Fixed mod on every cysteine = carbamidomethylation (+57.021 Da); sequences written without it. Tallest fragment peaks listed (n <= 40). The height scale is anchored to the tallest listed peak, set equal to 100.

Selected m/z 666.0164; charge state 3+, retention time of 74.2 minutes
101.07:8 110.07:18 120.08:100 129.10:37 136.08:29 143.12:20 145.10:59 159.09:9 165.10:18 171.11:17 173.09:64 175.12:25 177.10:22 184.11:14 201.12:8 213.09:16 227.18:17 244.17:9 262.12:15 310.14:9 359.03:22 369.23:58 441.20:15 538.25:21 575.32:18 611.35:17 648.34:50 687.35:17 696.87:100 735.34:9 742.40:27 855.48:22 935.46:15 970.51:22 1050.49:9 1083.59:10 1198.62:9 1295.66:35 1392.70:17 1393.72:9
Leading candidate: TALGFNPPDLDIMNKPPR
Match confidence: secure, 99%
Mods: none
Elemental formula: C89H142N24O26S
Explained intensity: 72%
Bond coverage: 11 of 17
Organism: Homo sapiens
Observed mass: 1995.027 Da
Order taken from the database: T1-A2, L3-N6, N14-K15
Matched peaks: 120.08 -> immonium F | 143.12 -> internal-LG-CO | 145.10 -> a2 | 171.11 -> internal-LG | 173.09 -> b2 | 175.12 -> y1 | 213.09 -> internal-PD | 262.12 -> internal-FN | 310.14 -> internal-PPD | 369.23 -> y3 | 441.20 -> internal-PDLD | 538.25 -> internal-PPDLD | 611.35 -> y5 | 648.34 -> y11++ | 696.87 -> y12++ | 742.40 -> y6 | 855.48 -> y7 | 970.51 -> y8 | 1083.59 -> y9 | 1198.62 -> y10 | 1295.66 -> y11 | 1392.70 -> y12

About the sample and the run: Organism: Homo sapiens. Fragmentation: HCD.